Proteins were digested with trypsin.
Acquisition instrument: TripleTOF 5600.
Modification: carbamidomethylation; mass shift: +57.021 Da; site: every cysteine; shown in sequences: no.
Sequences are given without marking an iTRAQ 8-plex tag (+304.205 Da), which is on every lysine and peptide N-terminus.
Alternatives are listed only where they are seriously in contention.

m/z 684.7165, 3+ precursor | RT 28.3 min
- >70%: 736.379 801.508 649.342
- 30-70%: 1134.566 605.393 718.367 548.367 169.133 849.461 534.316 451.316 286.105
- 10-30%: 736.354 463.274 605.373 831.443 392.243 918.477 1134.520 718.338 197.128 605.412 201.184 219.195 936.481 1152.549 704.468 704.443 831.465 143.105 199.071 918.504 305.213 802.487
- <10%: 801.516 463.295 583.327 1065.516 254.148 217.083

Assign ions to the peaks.
451.316 y1, 548.367 y2, 605.393 y3, 704.468 y4, 801.516 y5, 392.243 b1, 463.274 b2, 534.316 b3, 649.342 b4, 736.379 b5, 849.461 b6, 936.481 b7, 1065.516 b8, 1152.549 b9, 718.367 b5-H2O, 831.443 b6-H2O, 918.477 b7-H2O, 1134.566 b9-H2O, 169.133 int VP-CO, 197.128 int VP, 199.071 int SE-H2O, 217.083 int SE, 254.148 int PVG, 305.213 tag ion

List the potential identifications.
SAADSISESVPVGPK
Chance of being right: 99%